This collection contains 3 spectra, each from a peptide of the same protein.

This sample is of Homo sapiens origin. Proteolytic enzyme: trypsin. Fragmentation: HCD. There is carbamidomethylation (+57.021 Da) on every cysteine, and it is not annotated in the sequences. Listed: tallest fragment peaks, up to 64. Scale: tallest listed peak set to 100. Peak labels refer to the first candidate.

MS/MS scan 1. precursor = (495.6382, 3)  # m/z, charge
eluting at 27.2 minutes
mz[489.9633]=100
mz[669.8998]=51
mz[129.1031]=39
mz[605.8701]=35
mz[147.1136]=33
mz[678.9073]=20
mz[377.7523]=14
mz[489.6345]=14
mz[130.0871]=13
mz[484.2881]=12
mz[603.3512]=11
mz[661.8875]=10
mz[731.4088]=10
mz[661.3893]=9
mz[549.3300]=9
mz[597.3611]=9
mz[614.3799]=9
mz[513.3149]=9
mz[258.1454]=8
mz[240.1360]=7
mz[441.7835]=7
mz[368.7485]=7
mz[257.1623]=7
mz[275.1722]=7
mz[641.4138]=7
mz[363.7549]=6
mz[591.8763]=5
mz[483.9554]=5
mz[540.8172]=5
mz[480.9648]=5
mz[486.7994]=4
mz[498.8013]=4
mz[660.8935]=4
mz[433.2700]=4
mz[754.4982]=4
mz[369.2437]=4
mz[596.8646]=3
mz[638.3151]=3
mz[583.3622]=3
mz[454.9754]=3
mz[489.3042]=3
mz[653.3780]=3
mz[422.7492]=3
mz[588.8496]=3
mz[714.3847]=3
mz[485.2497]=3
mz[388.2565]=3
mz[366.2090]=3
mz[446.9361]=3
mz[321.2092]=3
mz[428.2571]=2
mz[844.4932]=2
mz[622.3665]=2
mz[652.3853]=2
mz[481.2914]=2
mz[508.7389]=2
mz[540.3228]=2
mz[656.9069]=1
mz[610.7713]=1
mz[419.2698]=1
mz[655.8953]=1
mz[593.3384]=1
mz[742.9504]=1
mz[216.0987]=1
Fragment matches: 489.9633 (precursor-NH3³⁺) | 669.8998 (b11²⁺) | 129.1031 (y1-H2O) | 605.8701 (b10²⁺) | 147.1136 (y1) | 678.9073 (y11²⁺) | 377.7523 (b6²⁺) | 489.6345 (precursor-H2O³⁺) | 130.0871 (y1-NH3) | 484.2881 (internal-KIQN) | 603.3512 (y5) | 661.8875 (b11-NH3²⁺+i) | 731.4088 (y6) | 661.3893 (b11-NH3²⁺) | 549.3300 (b9²⁺) | 597.3611 (b10-NH3²⁺) | 513.3149 (b4) | 258.1454 (y2-NH3) | 441.7835 (b7²⁺) | 368.7485 (b6-H2O²⁺) | 257.1623 (b4²⁺) | 275.1722 (y2) | 641.4138 (b5) | 540.8172 (b9-NH3²⁺) | 486.7994 (y8²⁺) | 498.8013 (b8²⁺) | 660.8935 (b11-H2O²⁺) | 433.2700 (b7-NH3²⁺) | 754.4982 (b6) | 369.2437 (b6-NH3²⁺) | 596.8646 (b10-H2O²⁺) | 489.3042 (y4) | 422.7492 (y7²⁺) | 714.3847 (y6-NH3) | 388.2565 (y3) | 366.2090 (y6²⁺) | 321.2092 (b5²⁺) | 844.4932 (y7) | 622.3665 (y10²⁺) | 540.3228 (b9-H2O²⁺) | 742.9504 (precursor²⁺) | 216.0987 (internal-NT)
Plausible peptides:
1) KLRDKIQNTLQK (prob. 0.99)

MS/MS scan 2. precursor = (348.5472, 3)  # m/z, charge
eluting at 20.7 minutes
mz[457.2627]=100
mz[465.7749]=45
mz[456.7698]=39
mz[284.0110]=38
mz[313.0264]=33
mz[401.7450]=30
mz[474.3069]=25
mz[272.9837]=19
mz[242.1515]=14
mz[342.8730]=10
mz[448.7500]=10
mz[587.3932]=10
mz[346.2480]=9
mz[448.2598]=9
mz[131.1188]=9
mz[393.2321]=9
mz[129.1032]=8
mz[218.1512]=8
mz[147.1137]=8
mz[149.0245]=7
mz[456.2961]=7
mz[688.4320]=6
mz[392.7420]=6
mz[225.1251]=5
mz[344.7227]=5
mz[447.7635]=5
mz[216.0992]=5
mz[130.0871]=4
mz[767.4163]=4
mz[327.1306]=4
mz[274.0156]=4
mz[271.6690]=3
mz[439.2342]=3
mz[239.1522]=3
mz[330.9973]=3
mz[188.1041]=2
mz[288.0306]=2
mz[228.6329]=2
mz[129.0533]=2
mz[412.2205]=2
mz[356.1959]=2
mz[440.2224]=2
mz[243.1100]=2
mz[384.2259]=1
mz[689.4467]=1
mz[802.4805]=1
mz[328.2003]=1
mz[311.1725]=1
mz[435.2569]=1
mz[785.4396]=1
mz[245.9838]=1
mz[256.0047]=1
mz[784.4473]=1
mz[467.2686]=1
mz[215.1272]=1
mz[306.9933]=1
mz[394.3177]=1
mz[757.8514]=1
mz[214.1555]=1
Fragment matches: 457.2627 (y8-NH3²⁺) | 465.7749 (y8²⁺) | 456.7698 (y8-H2O²⁺) | 401.7450 (y7²⁺) | 474.3069 (y4) | 242.1515 (b2) | 342.8730 (precursor-NH3³⁺) | 587.3932 (y5) | 346.2480 (y3) | 393.2321 (y7-NH3²⁺) | 129.1032 (y1-H2O) | 218.1512 (y2) | 147.1137 (y1) | 456.2961 (y4-H2O) | 688.4320 (y6) | 392.7420 (y7-H2O²⁺) | 225.1251 (b2-NH3) | 344.7227 (y6²⁺) | 216.0992 (internal-NT) | 130.0871 (y1-NH3) | 439.2342 (b4-H2O) | 188.1041 (internal-NT-CO) | 356.1959 (b3) | 243.1100 (internal-QN) | 802.4805 (y7) | 328.2003 (a3) | 214.1555 (a2)
Plausible peptides:
1) IQNTLQKAK (prob. 0.99)

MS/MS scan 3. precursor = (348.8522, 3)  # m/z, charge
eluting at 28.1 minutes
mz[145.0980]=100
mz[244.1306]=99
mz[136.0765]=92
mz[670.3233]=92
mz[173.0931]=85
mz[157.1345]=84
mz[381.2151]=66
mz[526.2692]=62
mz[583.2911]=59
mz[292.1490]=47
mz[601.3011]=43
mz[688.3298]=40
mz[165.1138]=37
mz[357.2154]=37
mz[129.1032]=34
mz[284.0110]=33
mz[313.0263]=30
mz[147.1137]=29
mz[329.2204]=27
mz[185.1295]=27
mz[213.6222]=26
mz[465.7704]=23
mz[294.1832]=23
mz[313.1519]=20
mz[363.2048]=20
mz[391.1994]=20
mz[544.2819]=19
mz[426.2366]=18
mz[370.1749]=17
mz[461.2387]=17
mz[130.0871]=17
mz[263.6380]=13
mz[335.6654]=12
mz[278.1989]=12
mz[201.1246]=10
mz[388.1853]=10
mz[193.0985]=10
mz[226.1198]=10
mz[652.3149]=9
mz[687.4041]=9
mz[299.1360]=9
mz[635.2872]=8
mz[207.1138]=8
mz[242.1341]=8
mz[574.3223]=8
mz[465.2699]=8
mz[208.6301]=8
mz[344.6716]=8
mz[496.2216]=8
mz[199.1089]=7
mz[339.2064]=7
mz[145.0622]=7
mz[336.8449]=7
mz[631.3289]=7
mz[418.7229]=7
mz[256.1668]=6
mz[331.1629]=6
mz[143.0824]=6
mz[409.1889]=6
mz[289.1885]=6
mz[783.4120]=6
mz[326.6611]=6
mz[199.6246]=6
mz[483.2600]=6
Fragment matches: 145.0980 (a2) | 244.1306 (b3) | 136.0765 (Imm-Y) | 670.3233 (y6-H2O) | 173.0931 (b2) | 157.1345 (internal-AI-CO) | 381.2151 (y3) | 526.2692 (y4-H2O) | 583.2911 (y5-H2O) | 292.1490 (y5-H2O²⁺) | 601.3011 (y5) | 688.3298 (y6) | 357.2154 (b4) | 129.1032 (y1-H2O) | 147.1137 (y1) | 329.2204 (a4) | 185.1295 (internal-AI) | 294.1832 (y2) | 363.2048 (y3-H2O) | 544.2819 (y4) | 426.2366 (b5-H2O) | 130.0871 (y1-NH3) | 263.6380 (y4-H2O²⁺) | 335.6654 (y6-H2O²⁺) | 201.1246 (internal-IS) | 226.1198 (b3-H2O) | 344.6716 (y6²⁺) | 339.2064 (b4-H2O) | 145.0622 (internal-SG) | 256.1668 (internal-AAI) | 143.0824 (internal-AA) | 783.4120 (y7-H2O) | 483.2600 (b6-H2O)
Plausible peptides:
1) TAAISGYSFK (prob. 0.99)

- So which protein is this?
  Coagulation factor XI (F11, P03951).

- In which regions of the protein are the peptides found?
  TAAISGYSFK (92-101), KLRDKIQNTLQK (523-534), IQNTLQKAK (528-536).

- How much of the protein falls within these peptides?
  24 of its 625 residues (4%).